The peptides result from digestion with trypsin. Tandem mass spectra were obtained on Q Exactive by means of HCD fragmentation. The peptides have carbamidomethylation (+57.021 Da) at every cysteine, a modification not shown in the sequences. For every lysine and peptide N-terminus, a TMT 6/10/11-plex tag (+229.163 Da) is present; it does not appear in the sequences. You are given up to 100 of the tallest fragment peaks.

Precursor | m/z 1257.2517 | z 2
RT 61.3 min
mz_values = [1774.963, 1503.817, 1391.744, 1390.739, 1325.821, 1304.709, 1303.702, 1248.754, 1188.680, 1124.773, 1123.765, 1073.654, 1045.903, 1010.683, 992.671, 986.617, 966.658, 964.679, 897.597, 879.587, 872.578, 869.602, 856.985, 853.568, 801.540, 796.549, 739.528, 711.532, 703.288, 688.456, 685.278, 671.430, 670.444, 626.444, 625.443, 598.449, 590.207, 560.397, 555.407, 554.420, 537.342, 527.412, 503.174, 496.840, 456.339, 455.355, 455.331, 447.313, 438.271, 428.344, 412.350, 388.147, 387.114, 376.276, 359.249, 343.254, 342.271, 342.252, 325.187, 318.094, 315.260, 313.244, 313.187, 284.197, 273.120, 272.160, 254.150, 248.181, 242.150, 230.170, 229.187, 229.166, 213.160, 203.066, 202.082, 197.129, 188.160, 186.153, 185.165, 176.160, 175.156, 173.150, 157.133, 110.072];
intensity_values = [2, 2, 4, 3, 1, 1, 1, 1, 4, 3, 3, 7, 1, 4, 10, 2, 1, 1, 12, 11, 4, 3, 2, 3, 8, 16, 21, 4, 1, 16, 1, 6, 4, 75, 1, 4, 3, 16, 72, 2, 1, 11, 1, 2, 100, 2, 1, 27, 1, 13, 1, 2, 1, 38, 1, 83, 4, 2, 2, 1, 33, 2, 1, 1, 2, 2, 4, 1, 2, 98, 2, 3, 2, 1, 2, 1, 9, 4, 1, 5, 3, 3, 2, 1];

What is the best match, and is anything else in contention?
LLVALGTLISDDSNAIQLAK
Match confidence: 99%
Lower-ranked matches: -

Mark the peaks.
185.17 → internal-LV-CO
202.08 → internal-SN
203.07 → internal-SD
213.16 → internal-LV
230.17 → cleaved tag
242.15 → internal-IQ
254.15 → internal-LGT-H2O
272.16 → internal-LGT
273.12 → internal-SNA
284.20 → internal-LVA
313.19 → internal-AIQ
315.26 → a1
318.09 → internal-SDD
343.25 → b1
359.25 → y1-NH3
376.28 → y1
388.15 → internal-DSNA
428.34 → a2
447.31 → y2
456.34 → b2
527.41 → a3
555.41 → b3
560.40 → y3
598.45 → a4
626.44 → b4
670.44 → y4-H2O
671.43 → y4-NH3
688.46 → y4
711.53 → a5
739.53 → b5
796.55 → b6
801.54 → y5
869.60 → a7
872.58 → y6
879.59 → b7-H2O
897.60 → b7
986.62 → y7
992.67 → b8-H2O
1010.68 → b8
1073.65 → y8
1123.77 → b9
1124.77 → b9 iso1
1188.68 → y9
1303.70 → y10
1304.71 → y10 iso1
1325.82 → b11
1390.74 → y11
1391.74 → y11 iso1
1503.82 → y12
1774.96 → y15

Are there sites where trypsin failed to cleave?
There are none.